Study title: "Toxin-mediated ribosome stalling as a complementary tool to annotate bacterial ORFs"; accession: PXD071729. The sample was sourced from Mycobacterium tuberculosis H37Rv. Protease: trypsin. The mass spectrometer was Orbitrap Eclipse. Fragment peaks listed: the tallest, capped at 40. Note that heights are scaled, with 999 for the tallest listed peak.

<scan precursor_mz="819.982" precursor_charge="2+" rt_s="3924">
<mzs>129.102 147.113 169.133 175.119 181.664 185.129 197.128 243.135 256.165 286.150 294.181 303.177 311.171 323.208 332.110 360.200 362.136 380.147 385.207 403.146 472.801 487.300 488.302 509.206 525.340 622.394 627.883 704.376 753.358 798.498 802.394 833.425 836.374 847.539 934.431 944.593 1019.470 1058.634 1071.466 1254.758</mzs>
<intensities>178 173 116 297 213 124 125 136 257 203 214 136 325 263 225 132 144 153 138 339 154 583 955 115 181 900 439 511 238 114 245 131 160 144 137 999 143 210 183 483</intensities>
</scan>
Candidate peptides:
  AALEPVNPPKPPPAIK, confident
Mods: none
Matched intensity: 44%
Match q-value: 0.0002
Organism: Mycobacterium tuberculosis
Precursor neutral mass: 1637.949 Da
Ion assignments: y9 = 944.593, y6 = 622.394, y12 = 1254.758, y12²⁺ = 627.883, PVN internal = 311.171, PPK internal = 323.208, b3 = 256.165, y10 = 1058.634, y5 = 525.340, y1-H2O = 129.102, y1 = 147.113, y9²⁺ = 472.801, y8 = 847.539, b4 = 385.207